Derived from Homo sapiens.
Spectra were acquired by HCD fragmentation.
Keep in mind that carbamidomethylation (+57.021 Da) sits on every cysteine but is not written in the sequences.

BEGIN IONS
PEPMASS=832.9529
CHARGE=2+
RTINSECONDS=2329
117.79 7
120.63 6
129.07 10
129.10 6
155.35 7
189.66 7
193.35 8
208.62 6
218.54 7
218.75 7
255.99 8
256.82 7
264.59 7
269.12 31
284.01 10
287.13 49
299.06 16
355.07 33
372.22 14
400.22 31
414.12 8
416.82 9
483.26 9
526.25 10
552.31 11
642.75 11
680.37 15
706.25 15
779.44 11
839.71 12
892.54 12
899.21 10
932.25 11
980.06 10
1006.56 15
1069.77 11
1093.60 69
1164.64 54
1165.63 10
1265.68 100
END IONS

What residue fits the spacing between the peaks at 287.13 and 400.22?
Measured gap 113.09 versus residue mass 113.08: a match to leucine or isoleucine (L/I).

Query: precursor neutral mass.
It comes to 1663.891 Da, via (m/z − 1.00728) × 2.

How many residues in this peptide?
Peptide length = 15 residues.

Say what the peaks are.
- y11, 1265.68
- y9, 1093.60
- y10, 1164.64
- b3, 287.13
- b4, 400.22
- b3-H2O, 269.12
- y8, 1006.56
- y5, 680.37
- a4, 372.22
- y7, 892.54
- y6, 779.44
- y4, 552.31
- b5-H2O, 483.26
- y1-H2O, 129.10

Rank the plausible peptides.
* ASQITASNLVQNYKK, probability 99%

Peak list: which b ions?
b3 and b4.

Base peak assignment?
The signal at m/z 1265.68 corresponds to y11, namely the last 11 residues (TASNLVQNYKK), charge 1+.

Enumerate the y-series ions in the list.
y4, y5, y6, y7, y8, y9, y10 and y11.

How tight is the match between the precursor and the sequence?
+1.1 ppm, based on a calculated m/z of 832.9519.